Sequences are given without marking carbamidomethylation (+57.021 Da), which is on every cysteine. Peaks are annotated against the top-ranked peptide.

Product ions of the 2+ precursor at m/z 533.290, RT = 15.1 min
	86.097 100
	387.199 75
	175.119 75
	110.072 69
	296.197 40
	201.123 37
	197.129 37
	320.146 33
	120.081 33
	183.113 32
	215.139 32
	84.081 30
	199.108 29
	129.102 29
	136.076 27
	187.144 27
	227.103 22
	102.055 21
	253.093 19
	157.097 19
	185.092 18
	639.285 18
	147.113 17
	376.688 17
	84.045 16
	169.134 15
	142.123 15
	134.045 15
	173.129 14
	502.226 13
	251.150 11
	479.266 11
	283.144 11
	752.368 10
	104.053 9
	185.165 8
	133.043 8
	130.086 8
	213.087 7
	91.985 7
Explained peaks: imm(L/I) (86.097), y3 (387.199), y1 (175.119), imm(H) (110.072), b3-H2O (296.197), int TV (201.123), b2-H2O (197.129), y5++ (320.146), int TV-H2O (183.113), b2 (215.139), a2 (187.144), int HD (253.093), int DP-CO (185.092), y5 (639.285), y6++ (376.688), int TV-CO (173.129), y4 (502.226), int LH (251.150), y6 (752.368), int DP (213.087)
Assignment: LTVLHDPDR (high)
Modified residues: none
Molecular formula: C46H76N14O15
Calculated monoisotopic mass: 1064.5615 Da
Explained intensity: 66%
Backbone bonds with an ion: 6 of 8
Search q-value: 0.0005
Measured neutral mass: 1064.565 Da
Residues the ladder does not order: L1-T2, P7-D8

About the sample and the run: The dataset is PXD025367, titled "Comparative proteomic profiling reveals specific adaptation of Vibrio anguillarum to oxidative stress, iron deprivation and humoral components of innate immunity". Sample details: organism: Vibrio anguillarum. Proteins were proteolysed with trypsin. How were the spectra acquired? On Q Exactive, using HCD.